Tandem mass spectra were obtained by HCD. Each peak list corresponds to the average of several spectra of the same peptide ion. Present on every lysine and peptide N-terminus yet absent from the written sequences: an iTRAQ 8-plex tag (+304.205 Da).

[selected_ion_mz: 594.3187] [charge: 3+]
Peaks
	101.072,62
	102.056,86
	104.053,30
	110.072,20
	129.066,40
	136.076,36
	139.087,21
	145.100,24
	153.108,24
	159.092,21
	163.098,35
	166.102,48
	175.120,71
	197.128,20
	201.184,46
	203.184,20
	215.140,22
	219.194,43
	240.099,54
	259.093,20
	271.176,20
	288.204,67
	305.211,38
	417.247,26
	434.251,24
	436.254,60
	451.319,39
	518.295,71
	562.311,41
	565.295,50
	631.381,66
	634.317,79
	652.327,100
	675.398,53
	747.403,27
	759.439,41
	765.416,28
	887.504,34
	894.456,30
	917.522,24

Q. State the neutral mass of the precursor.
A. Using (m/z − 1.00728) × 3, the mass is 1779.934 Da.

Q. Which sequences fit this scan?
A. MESIEQQLTELR
Reliability: high
Other possibilities: -

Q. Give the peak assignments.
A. 101.07 imm. Q; 102.06 imm. E; 104.05 imm. M; 175.12 y1; 197.13 internal LT-H2O; 215.14 internal LT; 271.18 y2-NH3; 288.20 y2; 305.21 intact tag; 417.25 y3; 436.25 b1; 518.30 y4; 565.30 b2; 631.38 y5; 634.32 b3-H2O; 652.33 b3; 747.40 b4-H2O; 759.44 y6; 765.42 b4; 887.50 y7; 894.46 b5

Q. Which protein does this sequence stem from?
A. DNA ligase (ligA, P15042), residues 1 to 12.

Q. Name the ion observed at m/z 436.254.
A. At m/z 436.254: b1, corresponding to the first residue (M), charge 1+.

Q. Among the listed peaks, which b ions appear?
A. b1, b2, b3, b4 and b5.